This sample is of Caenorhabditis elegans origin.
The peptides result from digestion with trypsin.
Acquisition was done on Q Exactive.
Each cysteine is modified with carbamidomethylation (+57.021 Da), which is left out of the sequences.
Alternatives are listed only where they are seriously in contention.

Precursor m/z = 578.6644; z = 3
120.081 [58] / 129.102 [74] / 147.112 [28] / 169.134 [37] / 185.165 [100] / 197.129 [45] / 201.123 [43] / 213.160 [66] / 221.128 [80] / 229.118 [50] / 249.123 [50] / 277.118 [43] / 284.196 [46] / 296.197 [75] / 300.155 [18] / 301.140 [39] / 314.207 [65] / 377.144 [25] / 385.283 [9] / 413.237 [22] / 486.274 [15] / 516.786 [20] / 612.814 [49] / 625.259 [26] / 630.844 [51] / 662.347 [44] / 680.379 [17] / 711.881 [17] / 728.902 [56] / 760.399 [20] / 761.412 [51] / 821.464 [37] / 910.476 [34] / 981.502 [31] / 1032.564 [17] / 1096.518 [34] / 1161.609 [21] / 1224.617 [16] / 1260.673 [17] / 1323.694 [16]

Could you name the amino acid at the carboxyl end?
Arginine [R].

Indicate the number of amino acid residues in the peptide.
It has 15 residues.

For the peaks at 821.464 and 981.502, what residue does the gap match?
The spacing comes out at 160.038. That corresponds to cysteine (C) with carbamidomethylation, residue mass 160.031.

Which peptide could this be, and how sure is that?
LVVVVKDCPGFFVVR - 99%

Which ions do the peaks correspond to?
120.081 imm. F, 185.165 a2, 213.160 b2, 612.814 y10++, 662.347 y11++, 711.881 y12++, 761.412 y13++, 821.464 y7, 981.502 y8, 1096.518 y9, 1224.617 y10, 1323.694 y11

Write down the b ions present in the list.
b2.